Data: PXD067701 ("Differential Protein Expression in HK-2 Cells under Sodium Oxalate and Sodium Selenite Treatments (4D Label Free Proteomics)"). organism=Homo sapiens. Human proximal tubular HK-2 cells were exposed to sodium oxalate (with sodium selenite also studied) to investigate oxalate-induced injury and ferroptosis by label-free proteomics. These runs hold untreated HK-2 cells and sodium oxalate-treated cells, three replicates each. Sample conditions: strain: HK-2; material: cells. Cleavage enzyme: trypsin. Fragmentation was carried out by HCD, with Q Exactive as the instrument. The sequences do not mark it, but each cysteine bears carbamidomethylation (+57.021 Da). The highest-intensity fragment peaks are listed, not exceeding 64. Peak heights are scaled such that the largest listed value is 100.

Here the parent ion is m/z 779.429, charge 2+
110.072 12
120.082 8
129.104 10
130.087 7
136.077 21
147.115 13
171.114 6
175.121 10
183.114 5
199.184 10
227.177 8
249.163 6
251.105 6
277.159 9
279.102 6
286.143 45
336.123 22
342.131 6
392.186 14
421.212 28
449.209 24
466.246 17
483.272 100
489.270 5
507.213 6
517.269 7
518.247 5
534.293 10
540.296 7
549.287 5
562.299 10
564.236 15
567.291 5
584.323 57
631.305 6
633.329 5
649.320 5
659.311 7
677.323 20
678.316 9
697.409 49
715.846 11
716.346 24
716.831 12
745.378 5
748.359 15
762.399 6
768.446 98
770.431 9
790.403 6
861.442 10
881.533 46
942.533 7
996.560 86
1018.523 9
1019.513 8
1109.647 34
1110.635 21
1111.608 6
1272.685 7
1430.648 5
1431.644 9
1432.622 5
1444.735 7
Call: IGDYLDIAITPPNR [very high, 99%]
Chemical formula: C70H112N18O22
Calculated monoisotopic mass: 1556.8199 Da
Matched intensity: 71%
Bonds covered: 10 of 13
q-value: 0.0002
Protein: Histone deacetylase complex subunit SAP18 (SAP18, O00422)
Neutral mass: 1556.843 Da
Order not fixed by the main ion series: I1-G2, P11-N13
Peak assignments:
imm Y: 136.077
b2: 171.114
y1: 175.121
YL-CO internal: 249.163
DY-CO internal: 251.105
YL internal: 277.159
DY internal: 279.102
b3: 286.143
GDY internal: 336.123
DYL internal: 392.186
a4: 421.212
b4: 449.209
y4-NH3: 466.246
y4: 483.272
DYLD internal: 507.213
b5: 562.299
y5-NH3: 567.291
y5: 584.323
b6-H2O: 659.311
b6: 677.323
y6: 697.409
y7: 768.446
precursor-H2O^2: 770.431
b7: 790.403
b8: 861.442
y8: 881.533
y9: 996.560
y10: 1109.647